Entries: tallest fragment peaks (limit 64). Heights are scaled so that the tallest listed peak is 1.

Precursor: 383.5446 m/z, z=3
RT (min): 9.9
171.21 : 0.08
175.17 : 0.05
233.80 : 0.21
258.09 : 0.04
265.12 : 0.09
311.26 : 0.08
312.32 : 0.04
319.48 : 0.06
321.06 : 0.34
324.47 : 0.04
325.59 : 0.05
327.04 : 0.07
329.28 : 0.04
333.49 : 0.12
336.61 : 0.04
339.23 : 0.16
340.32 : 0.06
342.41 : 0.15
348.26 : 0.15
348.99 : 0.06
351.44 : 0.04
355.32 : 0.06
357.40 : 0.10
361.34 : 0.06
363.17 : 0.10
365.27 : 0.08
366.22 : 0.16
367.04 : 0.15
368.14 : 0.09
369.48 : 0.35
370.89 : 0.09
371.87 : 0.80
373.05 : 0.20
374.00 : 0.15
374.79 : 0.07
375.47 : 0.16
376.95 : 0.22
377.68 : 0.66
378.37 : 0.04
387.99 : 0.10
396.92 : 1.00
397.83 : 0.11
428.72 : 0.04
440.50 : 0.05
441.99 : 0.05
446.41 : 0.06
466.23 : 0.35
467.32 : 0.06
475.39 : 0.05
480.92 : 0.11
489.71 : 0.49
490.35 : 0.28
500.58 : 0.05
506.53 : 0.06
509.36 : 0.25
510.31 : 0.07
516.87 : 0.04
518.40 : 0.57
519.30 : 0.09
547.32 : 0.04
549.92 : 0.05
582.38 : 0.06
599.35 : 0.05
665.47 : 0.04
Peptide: LGSVPQTPGHR, probability 99%
Molecular formula: C49H81N17O15
Precursor error: +1.9 ppm
Explained intensity: 47%
Neutral mass: 1147.612 Da
Ion assignments:
- y1, 175.17
- y3, 369.48
- y4, 466.23
- y4²⁺, 233.80
- y6²⁺, 348.26
- y7²⁺, 396.92
- y7³⁺, 265.12
- y8²⁺, 446.41
- y9²⁺, 489.71
- y10²⁺, 518.40
- b2, 171.21
- b4, 357.40
- b6, 582.38
- b7²⁺, 342.41
- b7-H2O²⁺, 333.49
- p-H2O³⁺, 377.68
- y4 isotope, 467.32

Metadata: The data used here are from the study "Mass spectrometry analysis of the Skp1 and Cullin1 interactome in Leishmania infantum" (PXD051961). The analysed material came from Leishmania infantum. Promastigote NP-40 lysates (20 mg protein) immunoprecipitated with anti-myc beads, on-bead trypsin digestion, C18 StageTip desalting; EASY-nLC PicoFrit C18 65 min gradient, Orbitrap Velos DDA top20 CID; Proteome Discoverer/Sequest. Experimental condition: material: promastigote cells; genotype: 3xmyc-mCherry::SKP1 tagged; treatment: anti-myc pull-down, bait SKP1; extract: anti-myc immunoprecipitate, on-bead tryptic digest. Proteins were proteolysed with trypsin. These are CID spectra acquired on LTQ Orbitrap Velos. Fragment m/z values are accurate only to about 0.5.